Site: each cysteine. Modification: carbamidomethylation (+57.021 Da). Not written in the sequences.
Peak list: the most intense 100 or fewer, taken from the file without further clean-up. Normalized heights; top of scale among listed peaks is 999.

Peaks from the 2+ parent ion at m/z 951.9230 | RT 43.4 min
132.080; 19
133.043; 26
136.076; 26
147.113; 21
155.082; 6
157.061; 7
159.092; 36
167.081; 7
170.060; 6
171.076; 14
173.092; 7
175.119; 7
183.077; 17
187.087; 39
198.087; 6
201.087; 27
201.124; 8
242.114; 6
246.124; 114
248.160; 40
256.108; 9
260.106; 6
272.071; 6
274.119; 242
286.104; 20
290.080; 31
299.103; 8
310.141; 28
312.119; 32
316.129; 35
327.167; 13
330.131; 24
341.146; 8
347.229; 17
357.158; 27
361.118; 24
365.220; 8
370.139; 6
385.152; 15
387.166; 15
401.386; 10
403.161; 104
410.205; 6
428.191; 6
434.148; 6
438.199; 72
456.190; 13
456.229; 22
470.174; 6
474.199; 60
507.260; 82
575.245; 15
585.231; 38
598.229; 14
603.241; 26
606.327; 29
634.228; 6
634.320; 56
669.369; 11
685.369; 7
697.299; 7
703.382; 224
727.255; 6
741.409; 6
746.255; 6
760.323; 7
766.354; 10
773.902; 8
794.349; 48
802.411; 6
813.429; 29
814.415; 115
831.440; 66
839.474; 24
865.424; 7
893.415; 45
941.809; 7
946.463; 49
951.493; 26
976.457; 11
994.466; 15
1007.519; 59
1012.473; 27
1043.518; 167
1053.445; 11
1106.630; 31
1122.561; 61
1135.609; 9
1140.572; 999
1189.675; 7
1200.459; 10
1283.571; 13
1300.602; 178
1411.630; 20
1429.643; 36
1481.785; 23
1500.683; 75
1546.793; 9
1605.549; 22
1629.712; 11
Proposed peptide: SWEAECPPDQPVCVTK
Estimated probability: 0.99
PTMs: only the fixed ones; Molecular formula: C81H123N21O28S2; Calculated monoisotopic mass: 1901.8288 Da; Cleavages seen: 14 of 15; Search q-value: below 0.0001; Source protein: Putative kunitz-type protease inhibitor (A0A3Q0KFV5); Observed mass: 1901.831 Da; Order taken from the database: S1-W2
Explained peaks:
- 147.113: y_1
- 248.160: y_2
- 347.229: y_3
- 507.260: y_4
- 606.327: y_5
- 703.382: y_6
- 831.440: y_7
- 946.463: y_8
- 1043.518: y_9
- 1140.572: y_10
- 1300.602: y_11
- 1429.643: y_12
- 1500.683: y_13
- 1629.712: y_14
- 274.119: b_2
- 403.161: b_3
- 474.199: b_4
- 603.241: b_5
- 1200.459: b_10
- 685.369: y_6-H2O
- 813.429: y_7-H2O
- 814.415: y_7-NH3
- 1122.561: y_10-H2O
- 1283.571: y_11-NH3
- 1411.630: y_12-H2O
- 256.108: b_2-H2O
- 385.152: b_3-H2O
- 456.190: b_4-H2O
- 585.231: b_5-H2O
- 246.124: a_2
- 575.245: a_5
- 173.092: EA-CO internal
- 183.077: EA-H2O internal
- 201.087: EA internal
- 201.124: VT internal
- 260.106: VC internal
- 272.071: EC-H2O internal
- 290.080: EC internal
- 310.141: PPD internal
- 312.119: EAE-H2O internal
- 316.129: WE internal
- 330.131: EAE internal
- 341.146: PDQ internal
- 357.158: PVC internal
- 361.118: AEC internal
- 387.166: WEA internal
- 438.199: PPDQ internal
- 456.229: PVCV internal
- 470.174: CPPD internal
- 634.320: PPDQPV internal
- 697.299: PDQPVC internal
- 133.043: immonium C(cam)
- 159.092: immonium W

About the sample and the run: Sample origin: Schistosoma mansoni. Experimental condition: material: esophageal fragment; time: adult, 45 days after mouse infection. The peptides result from digestion with trypsin.